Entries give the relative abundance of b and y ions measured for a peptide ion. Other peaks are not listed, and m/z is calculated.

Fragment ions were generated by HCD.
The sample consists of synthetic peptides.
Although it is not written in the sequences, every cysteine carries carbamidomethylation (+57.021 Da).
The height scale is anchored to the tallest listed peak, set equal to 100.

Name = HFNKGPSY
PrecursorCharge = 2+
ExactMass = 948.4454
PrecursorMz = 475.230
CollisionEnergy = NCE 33
m/z	RA (%)	Annotation
182.081	63.0	y1
269.113	19.0	y2
285.135	100.0	b2
292.651	9.0	b5++
341.177	31.0	b6++
366.166	47.0	y3
384.693	23.0	b7++
399.178	18.0	b3
423.187	37.0	y4
527.273	19.0	b4
551.282	45.0	y5
584.294	32.0	b5
665.325	50.0	y6
768.379	10.0	b7
812.394	69.0	y7

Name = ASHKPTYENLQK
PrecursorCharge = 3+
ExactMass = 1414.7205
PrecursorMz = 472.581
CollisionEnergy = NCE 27
m/z	RA (%)	Annotation
147.113	64.8	y1
159.076	45.1	b2
275.171	23.5	y2
296.135	19.6	b3
311.669	15.7	b6++
388.255	21.6	y3
393.201	29.4	b7++
397.706	9.8	y6++
424.230	17.7	b4
457.722	29.4	b8++
496.756	15.7	y8++
502.298	54.9	y4
514.743	53.0	b9++
560.803	56.9	y9++
571.285	53.0	b10++
622.331	9.8	b6
629.333	100.0	y10++
631.341	72.6	y5
635.315	19.6	b11++
672.849	43.2	y11++
785.394	9.8	b7
794.404	39.2	y6
895.452	5.9	y7
914.437	5.9	b8
992.505	70.6	y8
1028.480	11.8	b9
1120.600	3.9	y9
1141.564	7.8	b10

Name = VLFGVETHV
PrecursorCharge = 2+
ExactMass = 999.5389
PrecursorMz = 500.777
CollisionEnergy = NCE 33
m/z	RA (%)	Annotation
213.160	61.0	b2
255.145	77.0	y2
292.656	2.0	y5++
356.193	42.0	y3
394.701	7.0	y7++
417.250	2.0	b4
485.235	25.0	y4
584.304	16.0	y5
641.325	76.0	y6
788.394	100.0	y7
883.467	1.0	b8
901.478	12.0	y8

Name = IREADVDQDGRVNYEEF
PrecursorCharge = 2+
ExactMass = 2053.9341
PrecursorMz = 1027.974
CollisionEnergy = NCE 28
m/z	RA (%)	Annotation
585.299	83.3	b5
799.394	100.0	b7
880.914	33.3	b15++
945.435	50.0	b16++
1013.469	100.0	y8
1042.480	100.0	b9
1256.554	66.7	y10
1470.650	33.3	y12

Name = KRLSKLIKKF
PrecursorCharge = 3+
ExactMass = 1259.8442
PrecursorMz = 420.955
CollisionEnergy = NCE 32
m/z	RA (%)	Annotation
166.086	87.9	y1
285.203	12.1	b2
294.181	100.0	y2
307.211	42.4	b5++
324.726	30.3	y5++
363.753	63.6	b6++
388.773	3.0	y6++
398.287	12.1	b3
420.295	27.3	b7++
422.276	63.6	y3
484.342	57.5	b8++
485.319	45.5	b4
488.831	3.0	y8++
535.360	54.5	y4
548.390	33.3	b9++
566.882	3.0	y9++
613.414	97.0	b5
648.444	30.3	y5
726.498	45.5	b6
839.583	57.5	b7
967.677	24.2	b8

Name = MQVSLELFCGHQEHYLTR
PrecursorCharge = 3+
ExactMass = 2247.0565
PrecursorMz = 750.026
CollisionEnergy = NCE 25
m/z	RA (%)	Annotation
175.119	2.0	y1
260.106	43.0	b2
359.175	12.0	b3
446.207	3.0	b4
552.314	1.0	y4
570.781	2.0	y9++
650.796	4.0	y10++
689.373	2.0	y5
724.330	11.0	y11++
780.872	16.0	y12++
818.416	1.0	y6
845.394	26.0	y13++
901.936	16.0	y14++
945.452	81.0	y15++
994.986	100.0	y16++
1059.015	8.0	y17++
1140.554	4.0	y9
1300.585	4.0	y10

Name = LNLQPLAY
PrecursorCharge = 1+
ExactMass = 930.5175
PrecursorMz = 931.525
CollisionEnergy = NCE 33
m/z	RA (%)	Annotation
182.081	4.0	y1
228.134	100.0	b2
253.118	15.0	y2
341.218	47.0	b3
366.202	5.0	y3
463.255	88.0	y4
469.277	12.0	b4
566.330	5.0	b5
591.314	3.0	y5
679.414	3.0	b6
750.451	5.0	b7

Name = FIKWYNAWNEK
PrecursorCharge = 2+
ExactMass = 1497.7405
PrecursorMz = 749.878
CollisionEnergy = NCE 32
m/z	RA (%)	Annotation
147.113	18.0	y1
261.160	29.0	b2
276.155	9.0	y2
389.255	11.0	b3
390.198	25.0	y3
575.334	32.0	b4
576.278	17.0	y4
619.801	64.0	y9++
647.315	15.0	y5
761.358	38.0	y6
923.477	6.0	b7
924.421	78.0	y7
1110.500	100.0	y8
1238.595	43.0	y9

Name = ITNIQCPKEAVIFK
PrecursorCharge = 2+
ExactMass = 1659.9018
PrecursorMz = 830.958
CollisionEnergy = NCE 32
m/z	RA (%)	Annotation
147.113	59.0	y1
215.139	20.0	b2
294.181	100.0	y2
329.182	71.0	b3
407.265	31.0	y3
442.266	24.0	b4
577.371	14.0	y5
666.871	19.0	y11++
723.892	33.0	y12++
730.355	19.0	b6
774.416	32.0	y13++
931.561	64.0	y8
1091.592	51.0	y9
1155.583	16.0	b10
1219.650	49.0	y10
1254.651	40.0	b11
1367.735	9.0	b12
1446.777	11.0	y12

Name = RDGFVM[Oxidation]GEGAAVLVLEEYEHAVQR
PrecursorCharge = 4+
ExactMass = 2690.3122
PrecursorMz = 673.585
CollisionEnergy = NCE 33
m/z	RA (%)	Annotation
175.119	27.0	y1
303.178	15.0	y2
361.668	19.0	b6++
402.246	9.0	y3
451.728	16.0	y7++
473.283	31.0	y4
476.225	42.0	b4
483.211	10.0	b9++
516.249	16.0	y8++
518.729	8.0	b10++
554.248	8.0	b11++
575.294	100.0	b5
576.309	19.0	y15+++
580.770	33.0	y9++
610.342	44.0	y5
637.312	68.0	y10++
686.846	52.0	y11++
722.329	44.0	b6
739.385	39.0	y6
743.388	38.0	y12++
779.350	23.0	b7
792.923	24.0	y13++
828.441	21.0	y14++
892.471	23.0	y16++
902.448	36.0	y7
908.393	6.0	b8
965.415	27.0	b9
985.503	9.0	y18++
1031.490	45.0	y8
1036.452	17.0	b10
1107.489	30.0	b11
1160.533	60.0	y9
1206.557	15.0	b12
1273.617	60.0	y10
1372.686	24.0	y11
1485.770	16.0	y12